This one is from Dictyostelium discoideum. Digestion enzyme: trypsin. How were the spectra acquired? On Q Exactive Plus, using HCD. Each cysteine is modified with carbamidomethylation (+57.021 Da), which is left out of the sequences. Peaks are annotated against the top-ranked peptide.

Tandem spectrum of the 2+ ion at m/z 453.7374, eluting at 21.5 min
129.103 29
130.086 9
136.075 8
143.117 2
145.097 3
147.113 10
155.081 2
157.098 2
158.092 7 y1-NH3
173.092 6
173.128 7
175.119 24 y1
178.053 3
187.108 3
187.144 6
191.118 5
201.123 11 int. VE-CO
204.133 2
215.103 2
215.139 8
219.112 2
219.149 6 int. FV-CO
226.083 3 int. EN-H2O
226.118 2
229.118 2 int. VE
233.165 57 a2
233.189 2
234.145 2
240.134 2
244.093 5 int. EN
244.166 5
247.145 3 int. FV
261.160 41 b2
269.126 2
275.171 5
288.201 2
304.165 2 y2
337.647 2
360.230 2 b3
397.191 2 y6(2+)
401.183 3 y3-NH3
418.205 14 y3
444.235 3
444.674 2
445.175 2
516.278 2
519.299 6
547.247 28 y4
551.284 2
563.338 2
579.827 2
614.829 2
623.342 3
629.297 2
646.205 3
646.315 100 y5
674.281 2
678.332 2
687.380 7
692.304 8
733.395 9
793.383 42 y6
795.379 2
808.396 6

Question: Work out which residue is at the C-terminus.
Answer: Arginine (R).

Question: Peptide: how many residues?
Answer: Residues: 7.

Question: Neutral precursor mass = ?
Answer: Neutral mass = 2 × (m/z − 1.00728) = 905.460 Da.

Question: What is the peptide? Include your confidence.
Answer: IFVENER
Est. probability: 99%